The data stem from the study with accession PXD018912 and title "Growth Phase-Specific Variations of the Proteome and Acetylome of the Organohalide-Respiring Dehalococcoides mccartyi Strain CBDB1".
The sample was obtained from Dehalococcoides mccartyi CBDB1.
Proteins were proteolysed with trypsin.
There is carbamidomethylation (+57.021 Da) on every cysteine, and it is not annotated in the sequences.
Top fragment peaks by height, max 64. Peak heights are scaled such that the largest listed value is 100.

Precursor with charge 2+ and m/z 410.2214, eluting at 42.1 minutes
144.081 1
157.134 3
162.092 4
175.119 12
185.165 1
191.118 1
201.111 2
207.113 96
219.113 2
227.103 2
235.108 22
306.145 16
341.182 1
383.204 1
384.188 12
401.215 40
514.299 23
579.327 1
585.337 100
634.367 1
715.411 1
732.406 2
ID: SFALPER
Reliability: 99%
Modified residues: none
Calculated mass: 818.4287 Da
Matched intensity: 95%
Backbone bonds with an ion: 5 of 6
From protein: Hydrogenase, group 3, VhuG subunit (cbdbA596, A0A916KM36)
Organism: Dehalococcoides mccartyi
Precursor neutral mass: 818.428 Da
Order not fixed by the main ion series: P5-E6
Matched peaks:
175.119  y1
191.118  int FA-CO
207.113  a2
219.113  int FA
227.103  int PE
235.108  b2
306.145  b3
383.204  y3-H2O
384.188  y3-NH3
401.215  y3
514.299  y4
585.337  y5
732.406  y6